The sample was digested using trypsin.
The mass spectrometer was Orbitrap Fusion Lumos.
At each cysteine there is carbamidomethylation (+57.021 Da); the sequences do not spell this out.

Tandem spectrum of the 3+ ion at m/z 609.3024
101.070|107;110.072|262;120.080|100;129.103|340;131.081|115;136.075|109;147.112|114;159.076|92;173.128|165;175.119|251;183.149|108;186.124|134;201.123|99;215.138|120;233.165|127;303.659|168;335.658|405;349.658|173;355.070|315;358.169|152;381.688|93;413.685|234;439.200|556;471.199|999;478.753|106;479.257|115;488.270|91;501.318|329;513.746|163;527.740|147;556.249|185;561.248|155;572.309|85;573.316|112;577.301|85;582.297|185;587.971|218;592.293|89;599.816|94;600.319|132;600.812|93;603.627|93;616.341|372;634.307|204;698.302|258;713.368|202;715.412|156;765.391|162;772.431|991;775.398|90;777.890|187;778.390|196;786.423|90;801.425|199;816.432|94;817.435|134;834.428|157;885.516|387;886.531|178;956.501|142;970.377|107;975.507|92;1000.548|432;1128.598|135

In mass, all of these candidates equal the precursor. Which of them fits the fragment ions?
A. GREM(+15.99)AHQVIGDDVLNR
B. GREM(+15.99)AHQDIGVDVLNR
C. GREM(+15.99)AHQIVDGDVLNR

The answer is B, GREM(+15.99)AHQDIGVDVLNR. b and y ions matched to peaks: 9 for A, 15 for B and 9 for C.

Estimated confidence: 99%
Matched peaks:
- immonium Q, 101.070
- immonium H, 110.072
- y1, 175.119
- b6^2, 349.658
- b7^2, 413.685
- b8^2, 471.199
- y4, 501.318
- b9^2, 527.740
- b10^2, 556.249
- b5, 561.248
- prec-CH4SO^3, 587.971
- prec-NH3^3, 603.627
- y5, 616.341
- b6-CH4SO, 634.307
- b6, 698.302
- y6, 715.412
- y7, 772.431
- y8, 885.516
- y9, 1000.548
- y10, 1128.598